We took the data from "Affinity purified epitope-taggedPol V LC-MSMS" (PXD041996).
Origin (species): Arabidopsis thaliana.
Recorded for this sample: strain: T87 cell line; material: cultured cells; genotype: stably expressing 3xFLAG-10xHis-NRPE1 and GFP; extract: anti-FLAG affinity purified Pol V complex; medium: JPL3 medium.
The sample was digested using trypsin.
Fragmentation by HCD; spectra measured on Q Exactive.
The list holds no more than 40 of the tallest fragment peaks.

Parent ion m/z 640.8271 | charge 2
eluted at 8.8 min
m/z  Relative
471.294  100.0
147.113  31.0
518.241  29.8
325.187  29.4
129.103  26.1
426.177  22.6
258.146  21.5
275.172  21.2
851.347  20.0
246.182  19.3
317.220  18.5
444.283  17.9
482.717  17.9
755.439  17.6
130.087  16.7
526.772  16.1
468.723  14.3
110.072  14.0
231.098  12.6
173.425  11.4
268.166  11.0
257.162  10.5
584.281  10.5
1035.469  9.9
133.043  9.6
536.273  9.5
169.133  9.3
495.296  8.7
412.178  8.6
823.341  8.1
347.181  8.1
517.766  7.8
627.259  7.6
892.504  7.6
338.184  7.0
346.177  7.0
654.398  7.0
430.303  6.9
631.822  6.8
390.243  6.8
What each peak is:
- immonium H, 110.072
- y1-H2O, 129.103
- y1-NH3, 130.087
- immonium C(cam), 133.043
- y1, 147.113
- y2, 246.182
- y3, 317.220
- internal SHI, 338.184
- b7^2, 426.177
- y4, 430.303
- b8^2, 482.717
- y9-H2O^2, 517.766
- b9^2, 518.241
- y9^2, 526.772
- y10^2, 584.281
- b5, 627.259
- precursor-H2O^2, 631.822
- y6, 654.398
- y7, 755.439
- b7, 851.347
- y8, 892.504
- b9, 1035.469
Rank 1: LDC[Carbamidomethyl]HTSHIAVK
Assignment confidence: confident
Alternatives: none
Modifications: carbamidomethylation on C3
Error: +4.2 ppm
Bond coverage: 9 of 10
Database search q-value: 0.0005
Precursor neutral mass: 1279.640 Da
Stretches of unproven order: S6-H7